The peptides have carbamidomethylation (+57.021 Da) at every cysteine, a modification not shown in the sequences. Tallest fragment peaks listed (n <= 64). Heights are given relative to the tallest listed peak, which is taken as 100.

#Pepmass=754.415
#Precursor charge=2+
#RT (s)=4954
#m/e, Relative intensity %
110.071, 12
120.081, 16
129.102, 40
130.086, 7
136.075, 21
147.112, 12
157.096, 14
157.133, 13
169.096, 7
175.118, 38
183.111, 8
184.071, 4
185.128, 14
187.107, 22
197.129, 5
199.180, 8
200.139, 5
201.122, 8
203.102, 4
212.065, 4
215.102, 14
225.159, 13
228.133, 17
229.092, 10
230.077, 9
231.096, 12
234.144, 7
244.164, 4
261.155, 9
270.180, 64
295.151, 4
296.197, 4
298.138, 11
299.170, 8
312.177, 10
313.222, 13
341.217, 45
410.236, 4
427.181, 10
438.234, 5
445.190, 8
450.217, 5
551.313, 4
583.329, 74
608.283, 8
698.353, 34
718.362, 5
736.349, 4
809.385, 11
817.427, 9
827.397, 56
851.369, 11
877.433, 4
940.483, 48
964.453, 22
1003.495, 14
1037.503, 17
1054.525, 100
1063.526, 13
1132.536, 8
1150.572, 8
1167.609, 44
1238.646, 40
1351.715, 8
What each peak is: 110.071 is imm(H), 129.102 is a2, 157.096 is b2, 157.133 is int(IA-CO), 175.118 is y1, 185.128 is int(IA), 200.139 is int(LN-CO), 228.133 is int(LN), 270.180 is b3, 295.151 is y2-NH3, 299.170 is int(ALN), 312.177 is y2, 313.222 is a4, 341.217 is b4, 551.313 is b6-NH3, 583.329 is y5, 698.353 is y6, 809.385 is y7-H2O, 827.397 is y7, 940.483 is y8, 1037.503 is y9-NH3, 1054.525 is y9, 1150.572 is y10-NH3, 1167.609 is y10, 1238.646 is y11
Shortlist:
1. GVIALNLEDGTIHR (very high, 99%)
Elemental formula: C65H110N20O21
Matched intensity: 67%
Cleavages seen: 10 of 13
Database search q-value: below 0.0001
Neutral mass: 1506.815 Da

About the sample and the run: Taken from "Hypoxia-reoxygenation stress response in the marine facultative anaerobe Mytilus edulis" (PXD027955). Taxon: Mytilus edulis. Sample details: material: digestive gland mitochondria; extract: phosphoprotein enrichment; treatment: normoxic control. The peptides result from digestion with trypsin. Instrument for these spectra: Q Exactive.